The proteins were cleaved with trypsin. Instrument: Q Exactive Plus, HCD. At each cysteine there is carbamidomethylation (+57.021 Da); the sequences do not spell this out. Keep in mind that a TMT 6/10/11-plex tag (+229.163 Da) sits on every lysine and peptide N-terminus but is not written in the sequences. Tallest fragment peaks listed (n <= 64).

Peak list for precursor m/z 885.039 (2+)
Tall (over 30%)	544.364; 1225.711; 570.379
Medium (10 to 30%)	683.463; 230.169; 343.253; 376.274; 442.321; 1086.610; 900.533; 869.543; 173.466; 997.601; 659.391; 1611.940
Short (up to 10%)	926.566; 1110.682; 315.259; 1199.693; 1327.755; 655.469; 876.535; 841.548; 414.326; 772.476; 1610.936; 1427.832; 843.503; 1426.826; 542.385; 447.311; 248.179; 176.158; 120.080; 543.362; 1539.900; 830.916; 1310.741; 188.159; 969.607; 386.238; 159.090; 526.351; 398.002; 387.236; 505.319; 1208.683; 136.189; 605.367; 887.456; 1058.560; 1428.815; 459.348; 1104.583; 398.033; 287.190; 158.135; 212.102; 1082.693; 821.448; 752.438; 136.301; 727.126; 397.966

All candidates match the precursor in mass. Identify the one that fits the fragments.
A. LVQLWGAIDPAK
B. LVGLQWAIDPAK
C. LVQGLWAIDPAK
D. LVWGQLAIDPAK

The answer is A, LVQLWGAIDPAK. Counting the matched b and y ions gives 19 for A, 14 for B, 16 for C and 14 for D.

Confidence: high, 99%
Labelled peaks: 544.364 is y3, 1225.711 is b9, 570.379 is b3, 683.463 is b4, 230.169 is cleaved tag, 343.253 is b1, 376.274 is y1, 442.321 is b2, 1086.610 is y8, 900.533 is y7, 869.543 is b5, 997.601 is b7, 659.391 is y4, 926.566 is b6, 1110.682 is b8, 315.259 is a1, 1199.693 is y9, 1327.755 is y10, 655.469 is a4, 841.548 is a5, 414.326 is a2, 772.476 is y5, 1427.832 is y11 isotope, 1426.826 is y11, 542.385 is a3, 447.311 is y2, 969.607 is a7, 159.090 is imm(W), 526.351 is y3-H2O, 1208.683 is b9-NH3, 1082.693 is a8